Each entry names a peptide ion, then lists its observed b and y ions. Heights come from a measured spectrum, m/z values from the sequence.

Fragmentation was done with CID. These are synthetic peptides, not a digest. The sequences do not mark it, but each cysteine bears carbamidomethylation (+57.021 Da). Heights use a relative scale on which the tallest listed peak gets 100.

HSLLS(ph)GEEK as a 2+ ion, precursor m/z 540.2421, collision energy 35
225.098 82 b2
226.137 12 b4++
276.155 100 y2
309.636 6 b5++
315.113 2 y5++
338.182 19 b3
371.655 3 y6++
402.668 10 b7++
405.198 7 y3
428.197 6 y7++
451.266 45 b4
462.219 83 y4
467.189 24 b8++
471.713 23 y8++
618.265 5 b5
629.218 44 y5
675.286 7 b6
742.302 17 y6
804.329 80 b7
855.386 64 y7
933.371 25 b8
942.418 39 y8

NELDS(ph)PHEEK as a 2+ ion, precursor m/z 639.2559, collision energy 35
244.093 67 b2
276.155 32 y2
357.177 66 b3
403.658 5 y6++
405.198 16 y3
437.161 5 b7++
461.171 3 y7++
472.204 34 b4
517.713 48 y8++
542.257 30 y4
566.203 18 b9++
582.234 100 y9++
639.202 1 b5
806.308 63 y6
873.314 14 b7
921.335 88 y7
1002.356 24 b8
1034.419 99 y8
1131.399 20 b9

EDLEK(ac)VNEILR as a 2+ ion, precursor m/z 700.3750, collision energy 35
245.077 2 b2
288.203 16 y2
358.161 3 b3
401.287 17 y3
457.277 4 y7++
487.203 6 b4
521.798 6 y8++
530.330 16 y4
578.340 21 y9++
635.854 1 y10++
644.373 100 y5
657.309 16 b5
743.441 64 y6
756.377 20 b6
870.420 4 b7
913.547 42 y7
999.463 7 b8
1042.589 14 y8
1112.547 11 b9
1155.673 2 y9
1225.631 12 b10

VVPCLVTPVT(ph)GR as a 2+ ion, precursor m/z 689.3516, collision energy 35
541.757 7 y9++
569.312 1 b5
590.283 100 y10++
609.276 5 y5
639.817 5 y11++
668.380 7 b6
710.323 8 y6
769.428 2 b7
809.392 2 y7
1179.559 3 y10

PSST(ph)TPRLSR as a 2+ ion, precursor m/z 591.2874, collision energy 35
365.222 1 y6++
499.245 1 y8++
542.761 100 y9++
628.389 4 y5
729.437 2 y6

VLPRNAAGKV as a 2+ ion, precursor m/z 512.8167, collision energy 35
213.160 12 b2
246.181 3 y2
303.203 5 y3
374.240 2 y4
406.741 100 y8++
445.277 3 y5
454.277 16 b9++
463.283 61 y9++
466.314 2 b4
559.320 1 y6
580.357 2 b5
651.394 7 b6
722.431 25 b7
779.452 24 b8
812.474 53 y8
907.547 4 b9

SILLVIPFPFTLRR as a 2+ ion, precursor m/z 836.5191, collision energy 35
314.207 36 b3
427.292 32 b4
517.301 31 y8++
526.360 20 b5
545.352 2 y4
573.843 13 y9++
623.377 7 y10++
639.444 4 b6
679.919 27 y11++
692.420 12 y5
736.497 28 b7
749.463 30 b13++
789.473 11 y6
793.003 25 y13++
883.565 3 b8
936.541 4 y7
980.618 2 b9
1033.594 100 y8
1127.686 1 b10
1146.678 28 y9
1228.734 13 b11
1245.747 6 y10
1341.818 3 b12
1497.919 23 b13

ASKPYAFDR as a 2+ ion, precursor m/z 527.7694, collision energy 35
175.119 4 y1
287.171 3 b3
384.687 4 y6++
437.214 3 y3
448.735 27 y7++
492.251 5 y8++
508.251 3 y4
671.315 4 y5
768.367 100 y6
880.420 4 b8
896.462 1 y7

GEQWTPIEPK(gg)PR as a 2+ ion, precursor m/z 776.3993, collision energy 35
272.172 2 y2
315.130 5 b3
475.775 3 y7++
501.209 6 b4
526.298 2 y8++
602.257 26 b5
611.362 27 y4
619.338 2 y9++
683.367 3 y10++
699.310 1 b6
740.405 17 y5
747.889 3 y11++
812.394 4 b7
853.489 2 y6
941.436 9 b8
950.542 100 y7
1051.589 20 y8
1237.669 5 y9
1280.627 4 b10